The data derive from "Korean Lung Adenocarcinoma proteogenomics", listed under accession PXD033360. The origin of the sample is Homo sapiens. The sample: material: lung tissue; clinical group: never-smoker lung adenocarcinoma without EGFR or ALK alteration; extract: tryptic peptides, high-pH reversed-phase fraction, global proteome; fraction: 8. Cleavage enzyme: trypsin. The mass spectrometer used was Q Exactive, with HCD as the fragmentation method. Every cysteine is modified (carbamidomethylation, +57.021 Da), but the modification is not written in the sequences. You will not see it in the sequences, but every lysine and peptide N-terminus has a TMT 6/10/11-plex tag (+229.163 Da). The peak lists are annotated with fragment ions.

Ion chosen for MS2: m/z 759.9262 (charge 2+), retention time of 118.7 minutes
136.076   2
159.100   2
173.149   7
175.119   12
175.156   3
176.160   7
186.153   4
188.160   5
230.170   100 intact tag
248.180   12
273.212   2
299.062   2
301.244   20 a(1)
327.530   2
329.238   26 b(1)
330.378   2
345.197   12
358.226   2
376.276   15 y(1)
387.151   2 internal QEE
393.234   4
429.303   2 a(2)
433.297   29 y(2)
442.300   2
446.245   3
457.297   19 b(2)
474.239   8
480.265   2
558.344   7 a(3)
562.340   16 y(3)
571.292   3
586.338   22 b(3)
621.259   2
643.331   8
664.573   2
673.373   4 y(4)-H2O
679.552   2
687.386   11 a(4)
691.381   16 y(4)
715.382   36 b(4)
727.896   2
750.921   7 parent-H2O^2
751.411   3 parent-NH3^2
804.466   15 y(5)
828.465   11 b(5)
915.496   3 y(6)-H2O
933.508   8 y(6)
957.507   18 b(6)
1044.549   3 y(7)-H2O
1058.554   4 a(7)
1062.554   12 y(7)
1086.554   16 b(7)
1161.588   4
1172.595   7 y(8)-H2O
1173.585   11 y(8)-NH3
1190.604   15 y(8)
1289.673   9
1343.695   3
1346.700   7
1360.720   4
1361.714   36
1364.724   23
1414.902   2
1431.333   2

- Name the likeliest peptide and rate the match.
  VQEEIEEGK
Conf.: near certain, 99%

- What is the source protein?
  LHFPL tetraspan subfamily member 2 protein (LHFPL2, Q6ZUX7), residues 214 to 222.